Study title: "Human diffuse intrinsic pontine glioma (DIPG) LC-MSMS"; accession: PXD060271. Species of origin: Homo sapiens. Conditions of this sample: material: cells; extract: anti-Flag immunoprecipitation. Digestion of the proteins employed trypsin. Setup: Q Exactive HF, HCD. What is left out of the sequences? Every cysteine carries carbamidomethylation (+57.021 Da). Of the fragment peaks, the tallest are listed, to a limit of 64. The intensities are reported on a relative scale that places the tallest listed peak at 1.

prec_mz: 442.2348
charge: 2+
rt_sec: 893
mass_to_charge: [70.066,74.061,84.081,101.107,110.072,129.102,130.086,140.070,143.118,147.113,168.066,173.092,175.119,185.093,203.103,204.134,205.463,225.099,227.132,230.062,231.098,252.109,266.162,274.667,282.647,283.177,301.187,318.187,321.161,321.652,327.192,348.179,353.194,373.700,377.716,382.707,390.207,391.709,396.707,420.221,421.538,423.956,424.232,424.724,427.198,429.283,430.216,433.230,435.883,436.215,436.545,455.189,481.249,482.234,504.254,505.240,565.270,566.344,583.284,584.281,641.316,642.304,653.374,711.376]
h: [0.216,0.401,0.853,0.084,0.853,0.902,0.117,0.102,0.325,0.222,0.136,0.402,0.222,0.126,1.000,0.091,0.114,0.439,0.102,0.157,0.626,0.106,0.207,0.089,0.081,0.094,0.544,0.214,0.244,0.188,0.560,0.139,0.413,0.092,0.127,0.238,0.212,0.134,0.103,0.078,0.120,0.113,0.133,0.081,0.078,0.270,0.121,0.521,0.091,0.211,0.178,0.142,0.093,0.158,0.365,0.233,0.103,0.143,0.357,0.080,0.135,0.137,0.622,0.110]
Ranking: {"TESHKPGK": "99%"}
Chemical formula: C37H62N12O13
Intensity explained: 66%
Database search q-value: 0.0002
Source protein: Histone H2A type 2-B (H2AC21, Q8IUE6)
Taxon: Homo sapiens
Stretches of unproven order: none
Peak annotations: imm. P (70.066), a1 (74.061), imm. K-17 (84.081), imm. K (101.107), imm. H (110.072), y1-18 (129.102), y1-17 (130.086), y1 (147.113), a2 (203.103), y2 (204.134), SH internal (225.099), b2 (231.098), HK internal (266.162), y3-18 (283.177), y3 (301.187), y6-18^2+ (318.187), y6^2+ (327.192), SHK internal (353.194), y7-18^2+ (382.707), y7^2+ (391.709), a4 (427.198), y4 (429.283), precursor-18^2+ (433.230), b4 (455.189), ESHK internal (482.234), b5-18 (565.270), y5 (566.344), b5 (583.284), y6 (653.374)